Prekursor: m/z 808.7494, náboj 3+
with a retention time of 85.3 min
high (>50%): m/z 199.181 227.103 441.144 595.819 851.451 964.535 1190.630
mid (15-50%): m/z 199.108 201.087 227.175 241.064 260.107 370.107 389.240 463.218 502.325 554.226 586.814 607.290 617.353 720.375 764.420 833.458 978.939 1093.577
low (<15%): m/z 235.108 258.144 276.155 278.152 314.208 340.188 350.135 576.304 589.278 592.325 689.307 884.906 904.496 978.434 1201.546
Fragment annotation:
851.451,y7
1190.630,y10
964.535,y8
595.819,y10++
199.181,a2
227.103,internal-PE
227.175,b2
764.420,y6
720.375,b6
199.108,internal-PE-CO
1093.577,y9
389.240,y3
833.458,b7
463.218,internal-ISFD
502.325,y4
586.814,y10-H2O++
617.353,y5
201.087,internal-AE
260.107,internal-MQ
276.155,y2
340.188,internal-PEI
904.496,b8
350.135,internal-SFD
235.108,internal-SF
258.144,y2-H2O
314.208,b3
Best match: LLSFMQLAESNPEISFDIIEK
How sure: very strong, 99%
Also possible: none in contention
Calculated monoisotopic mass: 2423.2294 Da | Precursor error: -1.3 ppm | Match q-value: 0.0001 | Neutral mass: 2423.226 Da | Order not shown by the fragments: F4-Q6, E9-N11, E20-K21

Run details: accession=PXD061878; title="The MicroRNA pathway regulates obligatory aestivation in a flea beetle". The sample was taken from Psylliodes chrysocephalus. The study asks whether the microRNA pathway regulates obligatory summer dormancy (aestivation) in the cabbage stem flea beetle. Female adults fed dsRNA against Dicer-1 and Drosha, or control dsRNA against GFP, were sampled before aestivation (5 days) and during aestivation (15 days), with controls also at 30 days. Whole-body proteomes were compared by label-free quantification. Sample conditions: material: whole body, adult females (pool of 4). The protein sample was treated with trypsin for digestion. Peptides were fragmented with HCD and the spectra were recorded on Q Exactive.